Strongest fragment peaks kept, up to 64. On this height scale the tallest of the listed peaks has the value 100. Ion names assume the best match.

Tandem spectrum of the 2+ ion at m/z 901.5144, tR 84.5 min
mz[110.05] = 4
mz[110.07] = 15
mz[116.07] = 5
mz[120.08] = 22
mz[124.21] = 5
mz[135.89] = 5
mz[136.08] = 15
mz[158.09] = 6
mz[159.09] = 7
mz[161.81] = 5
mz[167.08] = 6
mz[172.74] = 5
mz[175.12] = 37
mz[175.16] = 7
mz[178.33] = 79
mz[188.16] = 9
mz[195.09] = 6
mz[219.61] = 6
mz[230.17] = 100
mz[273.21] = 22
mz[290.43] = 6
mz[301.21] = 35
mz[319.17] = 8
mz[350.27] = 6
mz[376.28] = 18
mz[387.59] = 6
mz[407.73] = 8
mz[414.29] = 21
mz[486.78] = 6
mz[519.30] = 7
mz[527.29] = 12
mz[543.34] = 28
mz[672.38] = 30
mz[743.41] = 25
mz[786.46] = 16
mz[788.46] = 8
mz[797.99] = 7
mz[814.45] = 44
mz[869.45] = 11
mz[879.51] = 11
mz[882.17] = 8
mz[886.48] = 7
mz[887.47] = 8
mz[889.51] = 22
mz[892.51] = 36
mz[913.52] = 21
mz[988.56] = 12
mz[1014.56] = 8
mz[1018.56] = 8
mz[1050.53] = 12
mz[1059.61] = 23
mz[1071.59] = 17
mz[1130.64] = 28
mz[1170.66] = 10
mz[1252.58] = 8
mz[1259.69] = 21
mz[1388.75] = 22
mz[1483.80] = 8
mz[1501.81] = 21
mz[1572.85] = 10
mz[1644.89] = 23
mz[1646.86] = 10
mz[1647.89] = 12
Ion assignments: 175.12 (y1 +R); 319.17 (y3 +SG); 788.46 (y8); 889.51 (y9 +T); 988.56 (y10 +V); 1059.61 (y11 +A); 1130.64 (y12 +A); 1259.69 (y13 +E); 1388.75 (y14 +E); 1501.81 (y15 +L); 301.21 (b1 +(+229.16)-A); 414.29 (b2 +L); 543.34 (b3 +E); 672.38 (b4 +E); 743.41 (b5 +A); 814.45 (b6 +A); 913.52 (b7 +V); 1014.56 (b8 +T); 1071.59 (b9 +G); 1170.66 (b10 +V); 158.09 (y1-NH3); 1483.80 (y15-H2O); 273.21 (a1); 786.46 (a6); 892.51 (prec-H2O 2+); 230.17 (whole tag)
Best candidate: (+229.16)-ALEEAAVTGVLSLSGR
Confidence: 0.99
Modified residues: a TMT 6/10/11-plex tag on the N-terminus
Formula: C75[13C]4H137N20[15N]O26
Monoisotopic mass: 1801.0148 Da
Error: -0.3 ppm
Bonds covered: 12 of 15
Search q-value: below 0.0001
Organism: Homo sapiens
Measured neutral mass: 1801.014 Da

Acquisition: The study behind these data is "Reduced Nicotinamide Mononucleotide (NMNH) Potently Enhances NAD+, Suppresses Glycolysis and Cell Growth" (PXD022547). The sample was sourced from Homo sapiens. Sample details: material: cultured cells. Cleavage enzyme: trypsin. Acquired on Orbitrap Fusion Lumos with HCD.